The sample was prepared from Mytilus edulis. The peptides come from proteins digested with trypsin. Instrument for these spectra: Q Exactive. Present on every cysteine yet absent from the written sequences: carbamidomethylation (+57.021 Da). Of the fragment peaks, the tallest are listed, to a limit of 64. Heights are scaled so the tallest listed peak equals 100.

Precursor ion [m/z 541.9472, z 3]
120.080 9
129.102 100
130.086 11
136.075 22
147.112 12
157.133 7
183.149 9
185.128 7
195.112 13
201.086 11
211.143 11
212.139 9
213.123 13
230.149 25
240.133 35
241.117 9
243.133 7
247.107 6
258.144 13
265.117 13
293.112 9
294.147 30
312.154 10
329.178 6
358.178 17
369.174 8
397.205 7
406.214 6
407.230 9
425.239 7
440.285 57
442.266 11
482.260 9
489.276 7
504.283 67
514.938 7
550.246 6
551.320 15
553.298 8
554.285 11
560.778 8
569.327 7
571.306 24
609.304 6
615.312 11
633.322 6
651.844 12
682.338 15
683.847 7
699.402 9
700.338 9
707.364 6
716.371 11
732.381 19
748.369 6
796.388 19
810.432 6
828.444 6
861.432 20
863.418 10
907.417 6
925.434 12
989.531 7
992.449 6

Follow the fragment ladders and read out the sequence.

Neutral precursor mass: 1622.820 Da, from m/z 541.9472 at charge 3+.

Here is the y series, read from the C-terminus and starting from water plus a proton (19.018):
y1 147.112: +128.094 = K
y2 294.147: +147.035 = M(+15.99)
y3 407.230: +113.083 = L/I
y4 504.283: +97.053 = P
y5 633.322: +129.039 = E
y6 796.388: +163.066 = Y
y7 925.434: +129.046 = E
From: last y ion; to: whole peptide (MH+); difference: 698.39 = a gap of unknown composition

b ladder from the N-terminus, baseline proton = 1.007:
b2 258.144: +257.137 = a mass that would fit E + K, or R + T
b3 329.178: +71.034 = A
b4 442.266: +113.088 = L/I
b5 571.306: +129.040 = E
b6 699.402: +128.096 = K
b7 828.444: +129.042 = E

Together the steps give <gap 257.137>ALEKEYEPLM(ox)K, with each open stretch written as its mass. Mass does not tell L from I, so L stands for either.

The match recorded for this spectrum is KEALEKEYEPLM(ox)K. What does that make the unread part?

257.137 Da is KE, whose residues add up to 257.138.
Total: 1622.823 Da calculated, 1622.820 Da from the precursor.

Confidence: 99%
Fragment matches: 147.112 [y1]; 294.147 [y2]; 407.230 [y3]; 504.283 [y4]; 633.322 [y5]; 796.388 [y6]; 925.434 [y7]; 683.847 [y11++]; 748.369 [y12++]; 258.144 [b2]; 329.178 [b3]; 442.266 [b4]; 571.306 [b5]; 699.402 [b6]; 828.444 [b7]; 560.778 [b9++]; 609.304 [b10++]; 129.102 [y1-H2O]; 130.086 [y1-NH3]; 440.285 [y4-CH4SO]; 569.327 [y5-CH4SO]; 615.312 [y5-H2O]; 861.432 [y7-CH4SO]; 907.417 [y7-H2O]; 989.531 [y8-CH4SO]; 651.844 [y11-CH4SO++]; 716.371 [y12-CH4SO++]; 240.133 [b2-H2O]; 241.117 [b2-NH3]; 312.154 [b3-NH3]; 425.239 [b4-NH3]; 213.123 [b4-NH3++]; 553.298 [b5-H2O]; 554.285 [b5-NH3]; 810.432 [b7-H2O]; 406.214 [b7-NH3++]; 230.149 [a2]; 157.133 [internal AL-CO]; 183.149 [internal PL-CO]; 185.128 [internal AL]; 201.086 [internal EA]; 211.143 [internal PL]; 243.133 [internal LE]; 265.117 [internal EY-CO]; 293.112 [internal EY]; 358.178 [internal PLM(ox)]; 550.246 [internal EKEY]; 136.075 [imm. Y]